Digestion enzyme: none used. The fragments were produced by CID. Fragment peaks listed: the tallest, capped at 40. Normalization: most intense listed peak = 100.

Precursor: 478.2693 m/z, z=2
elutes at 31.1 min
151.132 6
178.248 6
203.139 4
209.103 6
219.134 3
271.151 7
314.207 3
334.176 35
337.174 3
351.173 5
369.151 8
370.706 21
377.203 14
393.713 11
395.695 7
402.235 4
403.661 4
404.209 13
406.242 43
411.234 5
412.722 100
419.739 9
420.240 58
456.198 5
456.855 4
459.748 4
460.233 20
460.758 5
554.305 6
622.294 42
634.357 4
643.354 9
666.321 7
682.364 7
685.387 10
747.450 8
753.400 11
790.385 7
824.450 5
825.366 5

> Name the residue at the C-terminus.
It is leucine or isoleucine (L/I).

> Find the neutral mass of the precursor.
Applying (m/z − 1.00728) × 2 yields 954.524 Da.

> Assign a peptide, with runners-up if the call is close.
{"NRPSVQAAL": "99%"}

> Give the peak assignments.
y2 +AL	203.139
y4 +QA	402.235
y7 +PSV	685.387
b2 +NR	271.151
b5 +PSV	554.305
b6 +Q	682.364
b7 +A	753.400
b7^2+	377.203
b8^2+ +A	412.722
b8-NH3^2+	404.209

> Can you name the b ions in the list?
b2, b5, b6, b7 and b8.

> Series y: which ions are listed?
y2, y4 and y7.

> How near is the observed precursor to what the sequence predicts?
With a calculated m/z of 478.2696, the error comes to -0.7 ppm.